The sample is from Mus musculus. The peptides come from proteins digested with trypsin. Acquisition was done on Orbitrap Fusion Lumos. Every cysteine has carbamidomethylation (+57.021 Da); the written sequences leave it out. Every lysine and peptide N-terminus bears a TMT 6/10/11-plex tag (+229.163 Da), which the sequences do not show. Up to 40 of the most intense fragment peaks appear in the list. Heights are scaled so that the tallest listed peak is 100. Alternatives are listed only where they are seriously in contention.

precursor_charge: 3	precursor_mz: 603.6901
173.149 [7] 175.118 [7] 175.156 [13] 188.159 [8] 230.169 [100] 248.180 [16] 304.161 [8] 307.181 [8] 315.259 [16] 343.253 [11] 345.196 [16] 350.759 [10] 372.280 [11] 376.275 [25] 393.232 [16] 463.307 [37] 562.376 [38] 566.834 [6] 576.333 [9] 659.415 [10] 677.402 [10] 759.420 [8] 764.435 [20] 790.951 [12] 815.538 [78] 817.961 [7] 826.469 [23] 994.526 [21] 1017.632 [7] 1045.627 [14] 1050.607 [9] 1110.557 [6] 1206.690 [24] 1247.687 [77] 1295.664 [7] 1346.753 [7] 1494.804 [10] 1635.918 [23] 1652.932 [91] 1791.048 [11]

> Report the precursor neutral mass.
It comes to 1808.048 Da, via (m/z − 1.00728) × 3.

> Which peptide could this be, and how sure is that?
- LKDTESDVSK, 99%

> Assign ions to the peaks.
230.169 is cleaved tag, 315.259 is a1, 343.253 is b1, 350.759 is b2++, 376.275 is y1, 463.307 is y2, 562.376 is y3, 566.834 is b6++, 677.402 is y4, 764.435 is y5, 815.538 is b3, 994.526 is y7, 1017.632 is a5, 1045.627 is b5, 1247.687 is b7, 1346.753 is b8

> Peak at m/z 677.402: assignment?
The ion y4 accounts for m/z 677.402: the last 4 residues (DVSK), charge 1+.

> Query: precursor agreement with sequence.
Calc. m/z 603.6906, error -0.8 ppm.

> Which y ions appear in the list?
y1, y2, y3, y4, y5 and y7.

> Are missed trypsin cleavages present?
n = 1; after K2.